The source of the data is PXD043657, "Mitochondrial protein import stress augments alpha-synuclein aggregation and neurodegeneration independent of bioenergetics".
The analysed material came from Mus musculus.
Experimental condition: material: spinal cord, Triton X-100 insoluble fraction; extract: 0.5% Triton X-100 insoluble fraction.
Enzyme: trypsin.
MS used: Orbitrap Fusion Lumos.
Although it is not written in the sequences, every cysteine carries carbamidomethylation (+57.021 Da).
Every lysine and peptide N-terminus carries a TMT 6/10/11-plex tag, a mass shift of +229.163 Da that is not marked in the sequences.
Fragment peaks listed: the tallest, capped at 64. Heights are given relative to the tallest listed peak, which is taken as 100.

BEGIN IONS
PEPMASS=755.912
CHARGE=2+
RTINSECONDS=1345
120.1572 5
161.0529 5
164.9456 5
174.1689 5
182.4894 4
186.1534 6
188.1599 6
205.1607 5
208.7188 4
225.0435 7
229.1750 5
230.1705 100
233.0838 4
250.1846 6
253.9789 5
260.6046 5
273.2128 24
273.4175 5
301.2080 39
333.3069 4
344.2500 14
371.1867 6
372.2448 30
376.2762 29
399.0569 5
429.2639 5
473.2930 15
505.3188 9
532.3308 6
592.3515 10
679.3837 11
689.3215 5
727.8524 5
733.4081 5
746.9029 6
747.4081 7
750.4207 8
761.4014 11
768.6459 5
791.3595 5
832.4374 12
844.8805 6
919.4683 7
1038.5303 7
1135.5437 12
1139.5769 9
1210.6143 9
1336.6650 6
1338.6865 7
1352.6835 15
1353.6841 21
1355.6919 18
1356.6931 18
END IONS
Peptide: AATSGGSASSEK
Certainty: high
PTMs: only the fixed ones; Share of listed intensity explained: 63%; Backbone bonds with an ion: 8 of 11; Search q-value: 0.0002; Source protein: Electron transfer flavoprotein subunit alpha, mitochondrial (Etfa, Q99LC5); Protein positions: 176-187; Taxon: Mus musculus; Stretches of unproven order: S4-S7
Matched peaks: cleaved tag (230.1705), a1+ (273.2128), b1+ (301.2080), a2+ (344.2500), b2+ (372.2448), y1+ (376.2762), b3+ (473.2930), y2+ (505.3188), y3+ (592.3515), y4+ (679.3837), a7+ (733.4081), p-H2O++ (746.9029), p-H2O++ isotope (747.4081), y5+ (750.4207), b7+ (761.4014), b8+ (832.4374), b9+ (919.4683), y9+ (1038.5303), b11+ (1135.5437), y10+ (1139.5769), y11+ (1210.6143)